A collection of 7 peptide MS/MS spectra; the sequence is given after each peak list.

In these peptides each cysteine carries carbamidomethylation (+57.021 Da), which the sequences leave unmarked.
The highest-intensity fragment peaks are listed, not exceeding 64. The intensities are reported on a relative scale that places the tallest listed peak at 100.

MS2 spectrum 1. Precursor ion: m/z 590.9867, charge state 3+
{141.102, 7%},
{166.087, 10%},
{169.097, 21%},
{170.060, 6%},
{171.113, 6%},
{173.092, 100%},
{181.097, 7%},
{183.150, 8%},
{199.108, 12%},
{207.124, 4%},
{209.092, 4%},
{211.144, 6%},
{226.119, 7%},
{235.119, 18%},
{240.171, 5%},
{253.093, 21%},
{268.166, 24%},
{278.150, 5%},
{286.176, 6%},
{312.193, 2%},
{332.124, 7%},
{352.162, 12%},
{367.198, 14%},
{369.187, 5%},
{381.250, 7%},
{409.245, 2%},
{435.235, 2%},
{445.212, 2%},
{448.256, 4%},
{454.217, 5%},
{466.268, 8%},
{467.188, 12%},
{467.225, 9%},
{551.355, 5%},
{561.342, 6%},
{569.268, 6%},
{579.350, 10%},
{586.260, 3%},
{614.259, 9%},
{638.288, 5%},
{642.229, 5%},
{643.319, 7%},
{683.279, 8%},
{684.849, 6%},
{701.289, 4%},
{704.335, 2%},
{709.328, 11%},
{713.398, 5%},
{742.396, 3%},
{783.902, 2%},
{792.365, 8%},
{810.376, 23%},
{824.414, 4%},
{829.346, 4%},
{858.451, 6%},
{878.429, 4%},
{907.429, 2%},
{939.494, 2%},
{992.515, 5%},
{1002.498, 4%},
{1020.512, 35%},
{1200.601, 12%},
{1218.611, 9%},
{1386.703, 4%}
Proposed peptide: GDLSQHATPLPTPAVLPG - 0.99
Peak identities:
y2: 173.092
b10: 1020.512
y3-H2O: 268.166
b8: 810.376
internal PTPA: 367.198
b12-H2O: 1200.601
b7: 709.328
internal PTPAVL: 579.350
b12: 1218.611
internal PTPAV: 466.268
b8-H2O: 792.365
internal PAVL: 381.250
y3: 286.176
b14-H2O++: 684.849
b6: 638.288
b9++: 454.217
a10: 992.515
b10-H2O: 1002.498
b14: 1386.703
b9: 907.429
internal TPLP: 409.245
b9-H2O++: 445.212
internal TPL: 312.193

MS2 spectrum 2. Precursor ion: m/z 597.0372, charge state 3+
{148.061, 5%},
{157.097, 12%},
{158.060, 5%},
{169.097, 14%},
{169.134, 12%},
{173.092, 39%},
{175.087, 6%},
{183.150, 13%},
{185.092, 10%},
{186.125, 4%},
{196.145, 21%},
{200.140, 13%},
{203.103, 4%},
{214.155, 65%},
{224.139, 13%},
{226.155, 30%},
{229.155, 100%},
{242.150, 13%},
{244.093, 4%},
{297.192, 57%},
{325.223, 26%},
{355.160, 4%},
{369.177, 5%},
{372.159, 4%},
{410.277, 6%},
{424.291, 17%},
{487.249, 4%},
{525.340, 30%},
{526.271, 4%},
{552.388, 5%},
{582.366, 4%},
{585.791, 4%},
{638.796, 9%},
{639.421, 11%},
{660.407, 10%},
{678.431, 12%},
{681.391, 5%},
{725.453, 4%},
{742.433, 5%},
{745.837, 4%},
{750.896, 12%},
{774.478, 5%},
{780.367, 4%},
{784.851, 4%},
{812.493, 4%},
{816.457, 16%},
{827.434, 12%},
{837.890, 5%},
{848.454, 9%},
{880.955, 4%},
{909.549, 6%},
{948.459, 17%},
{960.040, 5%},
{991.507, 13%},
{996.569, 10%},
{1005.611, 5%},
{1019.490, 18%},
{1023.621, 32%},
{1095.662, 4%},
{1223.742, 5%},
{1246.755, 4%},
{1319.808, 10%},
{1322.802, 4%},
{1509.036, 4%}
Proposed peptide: QIPKVVKSPSSLPAKPL - 0.99
Peak identities:
y2: 229.155
a2: 214.155
internal PAK: 297.192
y5: 525.340
internal PKV: 325.223
internal PKVV: 424.291
b2-H2O: 224.139
b2: 242.150
internal PKVVKS: 639.421
y10: 996.569
y4-H2O: 410.277
y9: 909.549
y15++: 774.478
internal PKVVK: 552.388
y12: 1223.742
y8: 812.493
y13: 1322.802
b12-H2O: 1246.755
y7: 725.453

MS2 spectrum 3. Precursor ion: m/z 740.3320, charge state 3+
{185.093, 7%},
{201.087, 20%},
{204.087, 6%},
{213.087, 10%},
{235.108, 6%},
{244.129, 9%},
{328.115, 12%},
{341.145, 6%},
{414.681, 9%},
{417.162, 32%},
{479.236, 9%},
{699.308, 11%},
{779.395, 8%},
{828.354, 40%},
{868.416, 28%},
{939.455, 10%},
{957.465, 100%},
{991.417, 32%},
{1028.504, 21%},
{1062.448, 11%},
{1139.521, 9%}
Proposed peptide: DPAGPNFEYAEAPSRLSPDDA - 0.90
Peak identities:
y9: 957.465
b8: 828.354
y4: 417.162
b9: 991.417
y10: 1028.504
internal AE: 201.087
internal PDD: 328.115
b10: 1062.448
b7: 699.308
b2: 213.087
y9-H2O: 939.455
y9++: 479.236
a2: 185.093
b4: 341.145
internal YA: 235.108

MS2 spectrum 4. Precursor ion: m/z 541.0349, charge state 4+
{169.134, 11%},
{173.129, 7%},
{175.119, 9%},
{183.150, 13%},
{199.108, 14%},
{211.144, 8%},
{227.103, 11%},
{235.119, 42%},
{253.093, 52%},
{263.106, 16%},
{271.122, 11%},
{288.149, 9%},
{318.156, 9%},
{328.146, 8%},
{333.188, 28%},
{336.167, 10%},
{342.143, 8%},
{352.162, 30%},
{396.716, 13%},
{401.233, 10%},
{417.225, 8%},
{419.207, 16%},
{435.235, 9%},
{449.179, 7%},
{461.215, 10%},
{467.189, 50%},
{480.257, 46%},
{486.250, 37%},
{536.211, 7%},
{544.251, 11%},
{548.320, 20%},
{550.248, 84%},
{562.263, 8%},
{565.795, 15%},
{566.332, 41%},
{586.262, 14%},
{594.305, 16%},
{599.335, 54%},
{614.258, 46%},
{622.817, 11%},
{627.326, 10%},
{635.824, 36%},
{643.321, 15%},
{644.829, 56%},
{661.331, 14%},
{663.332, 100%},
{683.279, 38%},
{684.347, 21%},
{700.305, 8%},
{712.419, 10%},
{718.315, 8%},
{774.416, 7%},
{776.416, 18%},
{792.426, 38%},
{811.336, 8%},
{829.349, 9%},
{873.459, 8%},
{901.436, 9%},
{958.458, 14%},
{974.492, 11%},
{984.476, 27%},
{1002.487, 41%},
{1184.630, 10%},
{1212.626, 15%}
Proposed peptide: SAKPVSQMRMATPLLMRPM[Oxidation] - 0.90
Peak identities:
y5: 663.332
y4: 550.248
b12++: 644.829
y5-CH4SO: 599.335
y4-CH4SO: 486.250
b12-H2O++: 635.824
b13-H2O++: 684.347
y6: 776.416
b11++: 594.305
y2: 263.106
y3: 419.207
y2-CH4SO: 199.108
internal LMR: 401.233
y6-CH4SO: 712.419

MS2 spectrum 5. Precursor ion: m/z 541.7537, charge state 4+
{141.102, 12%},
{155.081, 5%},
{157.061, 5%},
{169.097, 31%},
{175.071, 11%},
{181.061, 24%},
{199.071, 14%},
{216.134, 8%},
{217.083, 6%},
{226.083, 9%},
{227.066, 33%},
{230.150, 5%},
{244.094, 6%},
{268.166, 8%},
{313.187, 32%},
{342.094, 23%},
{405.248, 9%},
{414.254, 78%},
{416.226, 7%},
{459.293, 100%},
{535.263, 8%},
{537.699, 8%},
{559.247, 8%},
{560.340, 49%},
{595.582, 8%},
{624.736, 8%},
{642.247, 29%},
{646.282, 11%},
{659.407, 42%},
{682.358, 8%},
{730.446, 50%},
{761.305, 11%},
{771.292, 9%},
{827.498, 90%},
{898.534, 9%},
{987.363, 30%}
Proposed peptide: EDDSGRETDSSSAPAVTPSKK - 0.90
Peak identities:
y4: 459.293
y8: 827.498
y8++: 414.254
y7: 730.446
y5: 560.340
y6: 659.407
b2-H2O: 227.066
internal PSK: 313.187
internal AP: 169.097
b9-H2O: 987.363
b6-H2O: 642.247
b3-H2O: 342.094
internal AP-CO: 141.102
internal SS: 175.071
y9: 898.534
y8-H2O++: 405.248
b7-H2O: 771.292
internal SK: 216.134
b10-H2O++: 537.699
b12-H2O++: 624.736
internal PAV: 268.166
a2: 217.083
y4++: 230.150
internal SS-H2O: 157.061

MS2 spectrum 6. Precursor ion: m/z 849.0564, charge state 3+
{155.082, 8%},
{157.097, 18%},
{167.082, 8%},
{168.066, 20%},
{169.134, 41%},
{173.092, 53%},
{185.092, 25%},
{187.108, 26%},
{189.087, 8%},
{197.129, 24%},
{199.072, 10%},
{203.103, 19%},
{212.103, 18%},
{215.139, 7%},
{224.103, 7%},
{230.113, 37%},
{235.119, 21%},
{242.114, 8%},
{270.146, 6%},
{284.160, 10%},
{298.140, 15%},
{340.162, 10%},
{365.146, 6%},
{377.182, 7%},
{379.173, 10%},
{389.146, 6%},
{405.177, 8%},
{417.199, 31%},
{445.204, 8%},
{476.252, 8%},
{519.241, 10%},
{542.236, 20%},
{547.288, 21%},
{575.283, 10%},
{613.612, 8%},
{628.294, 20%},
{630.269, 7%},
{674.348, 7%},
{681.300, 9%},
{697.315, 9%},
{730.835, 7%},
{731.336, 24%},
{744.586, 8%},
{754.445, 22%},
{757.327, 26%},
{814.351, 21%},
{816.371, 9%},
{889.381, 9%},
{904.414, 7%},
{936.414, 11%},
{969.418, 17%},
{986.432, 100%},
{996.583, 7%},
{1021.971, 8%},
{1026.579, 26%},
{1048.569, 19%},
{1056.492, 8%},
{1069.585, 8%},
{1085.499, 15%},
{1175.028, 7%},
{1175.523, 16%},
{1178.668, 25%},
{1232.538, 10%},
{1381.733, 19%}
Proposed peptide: VPSGYGLPHQNYM[Oxidation]VPSGHYSQGPG - 0.90
Peak identities:
y10: 986.432
y2: 173.092
a2: 169.134
y3: 230.113
b2: 197.129
internal PSGHY: 542.236
y3-H2O: 212.103
y22++ isotope: 1175.523
y11: 1085.499
y17++: 936.414
internal PSGYGL: 575.283
internal PSGH: 379.173
b3: 284.160
y4-H2O: 340.162
y12: 1232.538
y9: 889.381
y2-H2O: 155.082
internal PSG: 242.114
internal PSGY: 405.177
y5: 445.204
y22++: 1175.028
b13++: 730.835
y17-CH4SO++: 904.414
internal PSG-H2O: 224.103
b7: 674.348
internal SGYG: 365.146

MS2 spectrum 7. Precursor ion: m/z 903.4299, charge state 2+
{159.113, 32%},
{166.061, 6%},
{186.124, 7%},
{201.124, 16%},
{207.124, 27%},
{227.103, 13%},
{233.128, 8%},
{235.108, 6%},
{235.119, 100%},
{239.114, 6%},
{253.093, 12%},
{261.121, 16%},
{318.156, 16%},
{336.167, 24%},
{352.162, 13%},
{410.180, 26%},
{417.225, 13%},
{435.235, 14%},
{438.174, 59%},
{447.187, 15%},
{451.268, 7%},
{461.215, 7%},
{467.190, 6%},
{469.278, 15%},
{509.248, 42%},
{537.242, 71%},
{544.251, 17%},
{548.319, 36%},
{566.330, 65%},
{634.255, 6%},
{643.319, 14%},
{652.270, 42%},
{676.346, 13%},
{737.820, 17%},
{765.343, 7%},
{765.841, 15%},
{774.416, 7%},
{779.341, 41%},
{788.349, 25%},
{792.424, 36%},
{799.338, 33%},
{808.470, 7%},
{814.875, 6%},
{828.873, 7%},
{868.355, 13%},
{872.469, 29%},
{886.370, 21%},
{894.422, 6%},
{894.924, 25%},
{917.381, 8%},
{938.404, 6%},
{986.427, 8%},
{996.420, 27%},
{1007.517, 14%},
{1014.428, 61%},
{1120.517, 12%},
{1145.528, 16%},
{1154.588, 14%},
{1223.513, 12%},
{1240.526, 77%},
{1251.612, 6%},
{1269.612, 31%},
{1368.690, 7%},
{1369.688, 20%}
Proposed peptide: GQDHVDFSQPEPHTVL - 0.99
Peak identities:
internal PH: 235.119
b11: 1240.526
b5: 537.242
y5: 566.330
b9: 1014.428
b4: 438.174
b6: 652.270
a5: 509.248
b14-H2O++: 779.341
y5-H2O: 548.319
y7: 792.424
b7: 799.338
y11: 1269.612
b9-H2O: 996.420
internal PH-CO: 207.124
a4: 410.180
b14++: 788.349
internal PHT: 336.167
b8: 886.370
b13++: 737.820
internal TV: 201.124
internal PHT-H2O: 318.156
y4: 469.278
internal PHTV: 435.235
y9: 1007.517
y10: 1154.588
b8-H2O: 868.355
internal PE: 227.103
internal DHV: 352.162
internal DH: 253.093
y7-H2O: 774.416
y4-H2O: 451.268
internal PEPH: 461.215
b15-H2O++: 828.873
y12: 1368.690
internal DHVD: 467.190
b6-H2O: 634.255
internal HT: 239.114
y11-H2O: 1251.612
internal FS: 235.108
precursor-H2O++: 894.422

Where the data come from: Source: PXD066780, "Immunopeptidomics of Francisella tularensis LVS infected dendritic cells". MHC-II (I-Ab) complexes were immunoprecipitated with Y-3P antibody, acid-eluted and cleaned by SCX and C18 solid-phase extraction. Bacterial pellets were lysed in SDC and digested with Lys-C/trypsin. Nano-LC C18 reversed phase with positive-mode HCD DDA on a Q Exactive. Which protease was used? None; the peptides were measured undigested. The experiment used Q Exactive as its mass spectrometer.